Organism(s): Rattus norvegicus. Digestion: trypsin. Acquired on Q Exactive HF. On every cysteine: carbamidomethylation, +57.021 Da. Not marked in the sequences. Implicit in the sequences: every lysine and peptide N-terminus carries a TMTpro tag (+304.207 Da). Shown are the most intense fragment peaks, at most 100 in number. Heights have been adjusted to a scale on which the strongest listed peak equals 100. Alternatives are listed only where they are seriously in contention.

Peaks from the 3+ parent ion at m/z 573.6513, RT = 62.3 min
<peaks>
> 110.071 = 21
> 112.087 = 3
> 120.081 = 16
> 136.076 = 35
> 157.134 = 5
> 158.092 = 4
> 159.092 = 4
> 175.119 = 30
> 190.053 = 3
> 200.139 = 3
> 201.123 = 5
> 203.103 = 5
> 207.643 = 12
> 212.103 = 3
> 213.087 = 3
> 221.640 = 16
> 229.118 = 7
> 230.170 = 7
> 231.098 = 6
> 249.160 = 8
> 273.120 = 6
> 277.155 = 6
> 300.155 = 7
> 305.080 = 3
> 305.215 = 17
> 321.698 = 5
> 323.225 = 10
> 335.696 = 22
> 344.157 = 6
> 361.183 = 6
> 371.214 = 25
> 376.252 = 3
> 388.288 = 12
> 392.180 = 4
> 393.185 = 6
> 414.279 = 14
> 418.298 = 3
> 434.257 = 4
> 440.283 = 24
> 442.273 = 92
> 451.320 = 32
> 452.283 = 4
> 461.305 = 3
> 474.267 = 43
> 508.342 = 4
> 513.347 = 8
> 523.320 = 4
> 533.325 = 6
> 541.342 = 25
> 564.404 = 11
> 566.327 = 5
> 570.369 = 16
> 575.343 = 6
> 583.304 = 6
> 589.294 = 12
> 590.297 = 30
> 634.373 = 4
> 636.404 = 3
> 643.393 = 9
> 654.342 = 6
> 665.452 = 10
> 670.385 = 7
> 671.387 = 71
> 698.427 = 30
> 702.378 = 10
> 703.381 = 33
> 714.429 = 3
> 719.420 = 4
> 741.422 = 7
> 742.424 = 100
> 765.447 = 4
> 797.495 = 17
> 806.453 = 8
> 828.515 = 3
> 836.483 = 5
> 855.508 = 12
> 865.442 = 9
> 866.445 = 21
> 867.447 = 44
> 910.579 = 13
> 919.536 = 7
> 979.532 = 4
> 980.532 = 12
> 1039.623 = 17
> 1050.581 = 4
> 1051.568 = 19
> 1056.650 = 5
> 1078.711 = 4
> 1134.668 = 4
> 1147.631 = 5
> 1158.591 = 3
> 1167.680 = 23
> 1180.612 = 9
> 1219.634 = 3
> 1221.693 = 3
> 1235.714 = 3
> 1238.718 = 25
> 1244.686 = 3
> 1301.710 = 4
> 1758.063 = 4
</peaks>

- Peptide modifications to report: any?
  Nope.

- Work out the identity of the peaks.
  * 175.119 = y1+ +R
* 361.183 = y3+ +AD
* 474.267 = y4+ +I
* 589.294 = y5+ +D
* 702.378 = y6+ +I
* 865.442 = y7+ +Y
* 442.273 = b1+ +H
* 221.640 = b1++
* 541.342 = b2+ +V
* 670.385 = b3+ +E
* 335.696 = b3++
* 741.422 = b4+ +A
* 371.214 = b4++
* 158.092 = y1-NH3+
* 273.120 = y2-NH3+
* 344.157 = y3-NH3+
* 414.279 = a1+
* 513.347 = a2+
* 300.155 = internal-VEA
* 392.180 = internal-YID
* 110.071 = immonium H
* 112.087 = immonium R-NH3
* 136.076 = immonium Y
* 305.215 = tag ion

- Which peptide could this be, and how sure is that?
  HVEAIYIDIADR - 0.99

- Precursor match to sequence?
  Taking 573.6514 as the calculated m/z, the error equals -0.2 ppm.

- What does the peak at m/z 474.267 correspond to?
  m/z 474.267 represents y4+, namely the last 4 residues (IADR), charge 1+.

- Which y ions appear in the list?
  y1, y3, y4, y5, y6 and y7.